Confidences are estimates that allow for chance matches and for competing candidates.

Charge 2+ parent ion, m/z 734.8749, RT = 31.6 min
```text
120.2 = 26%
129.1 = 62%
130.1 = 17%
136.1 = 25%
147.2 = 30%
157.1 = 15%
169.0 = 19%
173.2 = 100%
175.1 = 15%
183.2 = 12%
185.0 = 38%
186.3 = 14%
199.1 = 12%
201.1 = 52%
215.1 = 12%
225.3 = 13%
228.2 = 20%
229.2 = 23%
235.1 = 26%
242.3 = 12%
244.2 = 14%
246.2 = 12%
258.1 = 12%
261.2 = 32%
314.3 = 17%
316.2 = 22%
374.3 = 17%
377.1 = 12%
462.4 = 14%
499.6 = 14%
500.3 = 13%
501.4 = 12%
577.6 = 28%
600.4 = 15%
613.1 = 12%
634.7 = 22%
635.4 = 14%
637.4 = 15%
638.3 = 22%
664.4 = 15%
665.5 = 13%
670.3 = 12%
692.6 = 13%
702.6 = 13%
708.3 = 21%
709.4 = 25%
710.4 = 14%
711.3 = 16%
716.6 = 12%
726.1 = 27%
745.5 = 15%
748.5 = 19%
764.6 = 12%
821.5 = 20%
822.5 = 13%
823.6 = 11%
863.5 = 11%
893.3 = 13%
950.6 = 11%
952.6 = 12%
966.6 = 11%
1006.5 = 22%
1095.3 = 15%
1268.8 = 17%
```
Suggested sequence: SIDFNFKNELNK
Conf.: very strong, 99%
Modifications: none
Molecular formula: C66H101N17O21
Matched intensity: 39%
Bonds covered: 8 of 11
Protein match: Flagellar basal body rod protein FlgB (flgB, P57419)
Precursor neutral mass: 1467.735 Da
Identified fragments: imm F at 120.2 | y1-H2O at 129.1 | y1 at 147.2 | a2 at 173.2 | b2-H2O at 183.2 | b2 at 201.1 | y2-NH3 at 244.2 | y2 at 261.2 | b3 at 316.2 | y3 at 374.3 | y9++ at 577.6 | p-H2O++ at 726.1 | y6 at 745.5 | b8 at 966.6 | y8 at 1006.5 | y10 at 1268.8

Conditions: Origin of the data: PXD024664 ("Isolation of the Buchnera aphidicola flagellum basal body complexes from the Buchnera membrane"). Sample from Buchnera aphidicola str. APS (Acyrthosiphon pisum). Tests a procedure to isolate flagellum basal body complexes from the membrane of the aphid endosymbiont Buchnera aphidicola. Samples were taken at five successive purification steps (lysate, pH 10, first spin, third spin, final pellet) and analysed by proteomics to follow the enrichment of flagellum-related proteins. Experimental condition: strain: APS (symbiont of Acyrthosiphon pisum); material: Buchnera cells isolated from pea aphids; host: Acyrthosiphon pisum line LSR1, 4th instar. The peptides come from proteins digested with trypsin. Recorded on Orbitrap Fusion. The fragment scans are low resolution (about ±0.5 m/z).